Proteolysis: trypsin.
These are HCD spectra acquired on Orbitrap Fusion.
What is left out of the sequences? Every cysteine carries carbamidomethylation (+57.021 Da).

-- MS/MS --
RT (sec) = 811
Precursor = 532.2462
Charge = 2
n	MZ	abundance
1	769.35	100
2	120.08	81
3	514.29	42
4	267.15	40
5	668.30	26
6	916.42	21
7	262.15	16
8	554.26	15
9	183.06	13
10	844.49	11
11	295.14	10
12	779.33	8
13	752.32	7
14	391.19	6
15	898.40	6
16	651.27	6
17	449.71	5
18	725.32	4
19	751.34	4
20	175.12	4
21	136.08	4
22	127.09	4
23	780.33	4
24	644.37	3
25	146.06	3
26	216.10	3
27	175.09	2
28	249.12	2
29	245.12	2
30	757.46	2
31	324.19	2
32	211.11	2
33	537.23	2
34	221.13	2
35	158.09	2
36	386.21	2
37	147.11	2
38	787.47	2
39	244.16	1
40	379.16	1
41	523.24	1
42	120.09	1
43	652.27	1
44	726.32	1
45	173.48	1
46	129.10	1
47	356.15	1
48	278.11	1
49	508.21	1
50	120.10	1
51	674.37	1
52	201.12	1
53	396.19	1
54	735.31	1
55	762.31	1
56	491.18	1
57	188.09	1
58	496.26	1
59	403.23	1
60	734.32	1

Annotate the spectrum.
y6 = 769.35, Imm-F = 120.08, a2 = 267.15, y5 = 668.30, y7 = 916.42, y2 = 262.15, y4 = 554.26, b2 = 295.14, y6-NH3 = 752.32, y3 = 391.19, y7-H2O = 898.40, y5-NH3 = 651.27, y7-H2O++ = 449.71, y6-H2O = 751.34, y1 = 175.12, Imm-Y = 136.08, internal-TN = 216.10, internal-FT = 249.12, y2-NH3 = 245.12, y4-NH3 = 537.23, internal-FT-CO = 221.13, y1-NH3 = 158.09, internal-TNY = 379.16, precursor-H2O++ = 523.24, internal-NY = 278.11, b3 = 396.19

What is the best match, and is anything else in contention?
FFTNYESR
Confidence: near certain

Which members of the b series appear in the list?
b2 and b3.

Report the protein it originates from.
Pyridoxine-5'-phosphate oxidase (Pnpo, Q91XF0), residues 109 to 116.

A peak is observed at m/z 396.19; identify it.
The peak at m/z 396.19 comes from b3, that is, the first 3 residues (FFT), charge 1+.